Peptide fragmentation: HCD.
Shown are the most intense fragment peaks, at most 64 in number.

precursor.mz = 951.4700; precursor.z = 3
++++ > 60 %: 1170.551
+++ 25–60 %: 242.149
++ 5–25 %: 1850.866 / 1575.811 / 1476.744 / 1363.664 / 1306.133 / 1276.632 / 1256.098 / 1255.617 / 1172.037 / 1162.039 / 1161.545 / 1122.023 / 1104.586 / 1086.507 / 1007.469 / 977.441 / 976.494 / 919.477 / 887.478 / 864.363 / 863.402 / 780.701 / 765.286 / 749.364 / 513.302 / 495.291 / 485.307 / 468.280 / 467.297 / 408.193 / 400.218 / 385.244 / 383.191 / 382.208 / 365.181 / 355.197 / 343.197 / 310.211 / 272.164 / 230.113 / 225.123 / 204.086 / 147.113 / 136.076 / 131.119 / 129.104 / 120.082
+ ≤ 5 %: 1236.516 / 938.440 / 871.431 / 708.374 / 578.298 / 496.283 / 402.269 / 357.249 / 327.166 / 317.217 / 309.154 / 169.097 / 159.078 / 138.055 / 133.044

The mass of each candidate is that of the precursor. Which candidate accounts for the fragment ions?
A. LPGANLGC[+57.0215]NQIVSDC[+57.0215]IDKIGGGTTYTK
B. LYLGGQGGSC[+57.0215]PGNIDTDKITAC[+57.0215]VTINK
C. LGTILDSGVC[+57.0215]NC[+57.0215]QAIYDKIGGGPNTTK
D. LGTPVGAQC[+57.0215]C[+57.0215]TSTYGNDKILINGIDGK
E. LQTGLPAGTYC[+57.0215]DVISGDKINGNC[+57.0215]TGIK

E; LQTGLPAGTYC[+57.0215]DVISGDKINGNC[+57.0215]TGIK. Count the b and y ions that match: 1 for A, 1 for B, 3 for C, 3 for D and 22 for E.

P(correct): 0.99
Fragment assignments: 129.104 is y1-H2O; 133.044 is imm(C(cam)); 136.076 is imm(Y); 147.113 is y1; 169.097 is internal PA; 225.123 is b2-NH3; 230.113 is internal QT; 242.149 is b2; 317.217 is y3; 327.166 is internal PAGT; 343.197 is b3; 382.208 is b4-H2O; 383.191 is b4-NH3; 400.218 is b4; 485.307 is a5; 495.291 is b5-H2O; 513.302 is b5; 578.298 is y5; 749.364 is y7; 863.402 is y8; 976.494 is y9; 1007.469 is y18^2; 1086.507 is y20^2; 1104.586 is y10; 1122.023 is y21^2; 1161.545 is y22-H2O^2; 1162.039 is y22-NH3^2; 1170.551 is y22^2; 1255.617 is y24^2; 1276.632 is y12; 1306.133 is y25^2; 1363.664 is y13; 1476.744 is y14; 1575.811 is y15; 1850.866 is y17